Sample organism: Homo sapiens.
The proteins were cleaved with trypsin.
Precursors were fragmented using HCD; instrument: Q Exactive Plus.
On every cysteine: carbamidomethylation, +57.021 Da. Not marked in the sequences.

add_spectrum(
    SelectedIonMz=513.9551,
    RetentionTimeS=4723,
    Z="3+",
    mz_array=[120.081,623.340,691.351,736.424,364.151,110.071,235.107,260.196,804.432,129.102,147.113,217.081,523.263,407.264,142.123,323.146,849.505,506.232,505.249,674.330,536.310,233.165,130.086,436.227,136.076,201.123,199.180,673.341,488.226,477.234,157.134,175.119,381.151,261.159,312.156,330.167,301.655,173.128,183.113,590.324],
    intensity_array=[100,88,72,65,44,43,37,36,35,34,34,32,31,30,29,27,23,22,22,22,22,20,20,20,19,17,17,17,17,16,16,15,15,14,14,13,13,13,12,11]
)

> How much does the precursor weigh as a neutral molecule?
Evaluating 3 × (m/z − 1.00728) gives 1538.843 Da.

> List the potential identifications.
QGHISPALLSEFLK
Match confidence: 0.99

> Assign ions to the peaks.
  147.113 y1
  260.196 y2
  407.264 y3
  536.310 y4
  623.340 y5
  736.424 y6
  849.505 y7
  323.146 b3
  436.227 b4
  523.263 b5
  691.351 b7
  804.432 b8
  129.102 y1-H2O
  130.086 y1-NH3
  505.249 b5-H2O
  506.232 b5-NH3
  301.655 b6-H2O++
  673.341 b7-H2O
  674.330 b7-NH3
  173.128 int IS-CO
  183.113 int IS-H2O
  201.123 int IS
  217.081 int SE
  233.165 int FL-CO
  261.159 int FL
  312.156 int LSE-H2O
  330.167 int LSE
  364.151 int SEF
  477.234 int LSEF
  110.071 immonium H
  120.081 immonium F

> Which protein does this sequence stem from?
Cytochrome b5 reductase 4 (CYB5R4, Q7L1T6), residues 467 to 480.

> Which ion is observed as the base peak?
m/z 120.081 is labelled immonium F, which refers to the immonium ion of phenylalanine.

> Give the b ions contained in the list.
b3, b4, b5, b7 and b8.

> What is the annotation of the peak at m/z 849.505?
The peak at m/z 849.505 comes from y7, that is, the last 7 residues (LLSEFLK), charge 1+.